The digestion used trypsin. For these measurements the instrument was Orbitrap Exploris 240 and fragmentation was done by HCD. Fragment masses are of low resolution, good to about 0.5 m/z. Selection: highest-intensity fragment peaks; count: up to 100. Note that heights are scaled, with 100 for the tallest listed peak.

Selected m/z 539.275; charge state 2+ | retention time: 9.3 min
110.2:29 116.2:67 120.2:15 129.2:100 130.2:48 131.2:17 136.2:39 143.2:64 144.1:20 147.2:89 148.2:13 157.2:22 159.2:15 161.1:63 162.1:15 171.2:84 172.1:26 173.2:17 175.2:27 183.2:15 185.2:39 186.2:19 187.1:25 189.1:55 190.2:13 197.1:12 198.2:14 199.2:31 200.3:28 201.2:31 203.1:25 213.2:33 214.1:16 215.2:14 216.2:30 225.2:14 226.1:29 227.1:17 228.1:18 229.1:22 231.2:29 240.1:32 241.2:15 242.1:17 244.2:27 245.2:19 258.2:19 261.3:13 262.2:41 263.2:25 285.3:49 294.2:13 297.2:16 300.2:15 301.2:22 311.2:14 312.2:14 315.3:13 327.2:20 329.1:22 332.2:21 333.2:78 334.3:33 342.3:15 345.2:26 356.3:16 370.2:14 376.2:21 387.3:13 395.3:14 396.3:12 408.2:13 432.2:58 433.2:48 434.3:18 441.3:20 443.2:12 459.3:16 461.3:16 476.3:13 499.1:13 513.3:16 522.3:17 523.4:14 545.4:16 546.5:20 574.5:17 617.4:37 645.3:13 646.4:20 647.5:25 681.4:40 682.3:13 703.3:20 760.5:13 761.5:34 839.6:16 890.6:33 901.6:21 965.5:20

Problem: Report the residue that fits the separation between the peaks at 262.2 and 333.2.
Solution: The match is alanine (A): gap 71.0, residue mass 71.0.

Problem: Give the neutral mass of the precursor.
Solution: 1076.535 Da, obtained as 2 × (m/z − 1.00728).

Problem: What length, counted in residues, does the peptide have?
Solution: 10 residues in total.

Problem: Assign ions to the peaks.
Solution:
m/z 147.2: y1 +K
m/z 262.2: y2 +D
m/z 333.2: y3 +A
m/z 545.4: y5 +IV
m/z 760.5: y7 +NT
m/z 189.1: b2 +ST
m/z 129.2: y1-H2O
m/z 244.2: y2-H2O
m/z 171.2: b2-H2O
m/z 300.2: b3-H2O
m/z 161.1: a2
m/z 432.2: b4 or y4
m/z 646.4: y6 or b6

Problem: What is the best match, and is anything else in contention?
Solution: STENTIVADK
ID confidence: 99%
Could also be: none close

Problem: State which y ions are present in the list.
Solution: y1, y2, y3, y5 and y7.